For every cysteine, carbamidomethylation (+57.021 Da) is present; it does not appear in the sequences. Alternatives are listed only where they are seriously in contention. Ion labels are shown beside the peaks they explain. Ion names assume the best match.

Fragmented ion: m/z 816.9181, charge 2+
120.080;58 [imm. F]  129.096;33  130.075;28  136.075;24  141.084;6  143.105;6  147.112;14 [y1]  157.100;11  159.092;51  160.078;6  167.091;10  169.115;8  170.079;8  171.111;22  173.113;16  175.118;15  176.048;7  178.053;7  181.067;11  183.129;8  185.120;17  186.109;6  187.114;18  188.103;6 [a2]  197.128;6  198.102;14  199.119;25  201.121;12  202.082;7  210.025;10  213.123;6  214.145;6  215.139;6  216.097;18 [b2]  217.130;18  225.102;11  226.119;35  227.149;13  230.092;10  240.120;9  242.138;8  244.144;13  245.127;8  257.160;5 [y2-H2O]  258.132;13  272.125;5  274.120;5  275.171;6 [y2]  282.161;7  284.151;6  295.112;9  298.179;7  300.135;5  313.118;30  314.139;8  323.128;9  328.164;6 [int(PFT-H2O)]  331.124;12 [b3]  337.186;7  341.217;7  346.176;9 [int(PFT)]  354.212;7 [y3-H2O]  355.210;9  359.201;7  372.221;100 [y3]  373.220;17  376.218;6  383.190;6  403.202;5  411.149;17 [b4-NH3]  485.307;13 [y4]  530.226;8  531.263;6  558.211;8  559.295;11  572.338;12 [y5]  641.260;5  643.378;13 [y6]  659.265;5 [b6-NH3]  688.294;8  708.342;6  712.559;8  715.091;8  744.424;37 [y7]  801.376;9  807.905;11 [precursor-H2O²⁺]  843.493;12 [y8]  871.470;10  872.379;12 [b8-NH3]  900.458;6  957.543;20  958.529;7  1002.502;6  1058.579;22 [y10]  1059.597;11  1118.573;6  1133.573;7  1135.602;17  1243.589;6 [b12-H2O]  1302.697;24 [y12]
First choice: QSDPFTNVTASLPQK (confidence 0.99)
Intensity explained: 33%; Backbone bonds with an ion: 11 of 14; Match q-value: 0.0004; Source protein: Rab11 family-interacting protein 2 (Rab11fip2, G3XA57); Species: Mus musculus; Neutral mass: 1631.822 Da

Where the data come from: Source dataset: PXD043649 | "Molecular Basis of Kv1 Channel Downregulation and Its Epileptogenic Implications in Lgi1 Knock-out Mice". Sampled organism(s): Mus musculus. The study asks why Kv1 potassium channels are downregulated in Lgi1 knock-out mice, a model of autosomal dominant lateral temporal lobe epilepsy. Kv1.2 complexes were immunoprecipitated from brains or hippocampi of wild type and Lgi1 knock-out juvenile mice in triplicate and analysed by mass spectrometry to compare the Kv1 interactome. Conditions of this sample: extract: anti-Kv1.2 immunoprecipitate (CHAPS-solubilised). Digestion protease: trypsin. Mass spectrometer: Q Exactive.